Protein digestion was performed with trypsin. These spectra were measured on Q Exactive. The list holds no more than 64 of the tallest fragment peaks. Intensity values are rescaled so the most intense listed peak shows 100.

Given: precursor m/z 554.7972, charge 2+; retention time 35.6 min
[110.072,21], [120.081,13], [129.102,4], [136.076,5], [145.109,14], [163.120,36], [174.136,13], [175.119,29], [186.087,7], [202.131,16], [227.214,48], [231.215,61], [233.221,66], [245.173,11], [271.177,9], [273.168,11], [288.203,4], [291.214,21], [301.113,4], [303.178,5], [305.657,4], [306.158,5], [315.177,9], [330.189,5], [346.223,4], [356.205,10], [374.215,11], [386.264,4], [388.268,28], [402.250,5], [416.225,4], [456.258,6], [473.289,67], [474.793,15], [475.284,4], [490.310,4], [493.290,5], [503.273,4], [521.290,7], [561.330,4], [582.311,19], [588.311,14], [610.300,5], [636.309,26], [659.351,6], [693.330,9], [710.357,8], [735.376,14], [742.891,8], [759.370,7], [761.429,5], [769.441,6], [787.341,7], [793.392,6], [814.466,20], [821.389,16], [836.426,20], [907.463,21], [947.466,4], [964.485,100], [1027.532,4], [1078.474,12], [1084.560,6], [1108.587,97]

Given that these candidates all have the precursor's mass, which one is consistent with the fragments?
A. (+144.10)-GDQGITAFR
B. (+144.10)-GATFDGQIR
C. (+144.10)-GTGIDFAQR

Option B. Matched b and y ions per candidate: 3 for A, 14 for B and 10 for C.

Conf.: confident
Identified fragments: Imm-F = 120.081 | whole tag = 145.109 | a1 = 174.136 | y1 = 175.119 | b1 = 202.131 | a2 = 245.173 | y2-NH3 = 271.177 | b2 = 273.168 | y2 = 288.203 | internal DGQ = 301.113 | a3 = 346.223 | b3-H2O = 356.205 | b3 = 374.215 | y4-NH3 = 456.258 | y4 = 473.289 | a4 = 493.290 | b4-H2O = 503.273 | b4 = 521.290 | y5 = 588.311 | b5 = 636.309 | b6 = 693.330 | y6 = 735.376 | a7 = 793.392 | b7 = 821.389 | y7 = 836.426 | y8 = 907.463 | prec = 1108.587